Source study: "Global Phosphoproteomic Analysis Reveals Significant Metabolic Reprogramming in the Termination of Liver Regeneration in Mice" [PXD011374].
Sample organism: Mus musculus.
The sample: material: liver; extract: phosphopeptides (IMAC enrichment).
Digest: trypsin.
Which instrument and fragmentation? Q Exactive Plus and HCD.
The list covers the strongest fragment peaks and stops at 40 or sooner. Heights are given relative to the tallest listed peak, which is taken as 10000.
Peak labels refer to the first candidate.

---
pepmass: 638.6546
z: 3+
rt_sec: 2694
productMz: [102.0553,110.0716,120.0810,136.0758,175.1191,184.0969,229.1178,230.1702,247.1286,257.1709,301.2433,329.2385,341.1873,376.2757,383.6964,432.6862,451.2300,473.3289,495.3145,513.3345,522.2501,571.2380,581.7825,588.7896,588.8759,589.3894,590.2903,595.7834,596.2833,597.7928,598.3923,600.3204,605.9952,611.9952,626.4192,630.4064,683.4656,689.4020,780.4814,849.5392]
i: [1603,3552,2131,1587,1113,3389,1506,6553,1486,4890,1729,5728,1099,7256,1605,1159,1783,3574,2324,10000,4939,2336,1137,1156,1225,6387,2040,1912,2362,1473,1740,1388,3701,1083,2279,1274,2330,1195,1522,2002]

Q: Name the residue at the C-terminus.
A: Lysine, i.e. K.

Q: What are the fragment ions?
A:
y2 513.3345
y1 376.2757
whole tag 230.1702
b7-98^2 522.2501
y2^2 257.1709
precursor-98^3 605.9952
imm. H 110.0716
b3-98 596.2833
b7^2 571.2380
y3 626.4192
imm. F 120.0810
b8-98^2 595.7834
b5-98^2 383.6964
imm. Y 136.0758
b5^2 432.6862

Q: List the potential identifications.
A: (+229.16)-C(+57.02)HS(+79.97)LGYNFIHK(+229.16) (confidence 0.99)

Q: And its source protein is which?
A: Ras-specific guanine nucleotide-releasing factor RalGPS2 (Ralgps2, Q9ERD6), residues 348 to 358.

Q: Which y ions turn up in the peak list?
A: y1, y2 and y3.